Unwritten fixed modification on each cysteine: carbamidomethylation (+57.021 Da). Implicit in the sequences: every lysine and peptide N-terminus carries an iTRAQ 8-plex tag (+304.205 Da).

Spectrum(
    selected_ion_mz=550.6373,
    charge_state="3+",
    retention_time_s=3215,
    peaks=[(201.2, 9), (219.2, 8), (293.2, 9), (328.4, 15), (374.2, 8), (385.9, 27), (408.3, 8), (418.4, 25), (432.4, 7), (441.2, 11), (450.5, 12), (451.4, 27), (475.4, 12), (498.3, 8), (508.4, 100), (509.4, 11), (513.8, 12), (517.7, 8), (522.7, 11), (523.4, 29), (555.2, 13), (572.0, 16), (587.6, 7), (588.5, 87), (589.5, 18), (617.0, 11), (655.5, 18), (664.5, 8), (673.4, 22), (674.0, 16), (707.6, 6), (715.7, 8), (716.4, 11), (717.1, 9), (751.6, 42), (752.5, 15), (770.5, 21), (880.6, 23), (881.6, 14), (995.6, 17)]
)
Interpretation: LGIYEDM(+15.99)GK
Confidence: confident
Molecular formula: C59[13C]14H120N16[15N]2O22S; Theoretical neutral mass: 1648.8956 Da; Intensity explained: 69%; Backbone bonds with an ion: 7 of 8; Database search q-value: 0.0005; Stretches of unproven order: I3-Y4
Interpreted peaks:
451.4 → y1 +K
508.4 → y2 +G
655.5 → y3 +M(+15.99)
328.4 → y3^2
770.5 → y4 +D
385.9 → y4^2
450.5 → y5^2 +E
617.0 → y8^2 +GIY
418.4 → b1 +L
475.4 → b2 +G
751.6 → b4 +IY
880.6 → b5 +E
995.6 → b6 +D
498.3 → b6^2
572.0 → b7^2 +M(+15.99)
441.2 → b5^2 or y5-H2O^2
588.5 → b3 or y7^2
509.4 → y2 13C
752.5 → b4 13C
881.6 → b5 13C

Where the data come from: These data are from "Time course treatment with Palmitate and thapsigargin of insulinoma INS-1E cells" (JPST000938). The sample comes from Rattus rattus. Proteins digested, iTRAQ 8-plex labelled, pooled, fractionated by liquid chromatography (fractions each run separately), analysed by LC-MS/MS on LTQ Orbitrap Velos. Experimental condition: material: INS-1E insulinoma cells; strain: INS-1E. Digestion protease: trypsin. Setup: LTQ Orbitrap Velos, CID. Fragment tolerance: 0.5 m/z.